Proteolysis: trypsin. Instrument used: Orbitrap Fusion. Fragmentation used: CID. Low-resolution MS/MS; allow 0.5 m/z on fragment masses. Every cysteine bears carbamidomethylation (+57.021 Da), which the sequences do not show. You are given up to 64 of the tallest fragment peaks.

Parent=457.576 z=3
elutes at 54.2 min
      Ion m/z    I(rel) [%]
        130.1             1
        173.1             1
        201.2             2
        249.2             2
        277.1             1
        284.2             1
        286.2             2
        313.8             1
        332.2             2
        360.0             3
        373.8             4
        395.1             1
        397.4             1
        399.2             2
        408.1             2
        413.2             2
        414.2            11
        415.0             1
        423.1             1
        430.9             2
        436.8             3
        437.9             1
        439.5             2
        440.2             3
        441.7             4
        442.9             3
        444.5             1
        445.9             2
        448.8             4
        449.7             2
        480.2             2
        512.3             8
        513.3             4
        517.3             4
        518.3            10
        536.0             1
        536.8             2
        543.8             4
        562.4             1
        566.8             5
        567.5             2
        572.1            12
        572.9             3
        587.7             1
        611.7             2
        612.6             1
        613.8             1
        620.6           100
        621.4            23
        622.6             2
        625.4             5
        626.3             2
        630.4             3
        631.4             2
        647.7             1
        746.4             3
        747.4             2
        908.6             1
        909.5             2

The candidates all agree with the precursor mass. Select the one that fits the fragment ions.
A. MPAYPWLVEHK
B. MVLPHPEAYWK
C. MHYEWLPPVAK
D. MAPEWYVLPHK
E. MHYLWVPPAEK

A: MPAYPWLVEHK.

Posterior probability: 0.99
Explained peaks: 373.8 (b6 2+), 414.2 (y10 3+), 445.9 (y7-H2O 2+), 512.3 (y4), 513.3 (y4 isotope), 572.1 (y9 2+), 620.6 (y10 2+), 625.4 (y5), 626.3 (y5 isotope), 746.4 (b6)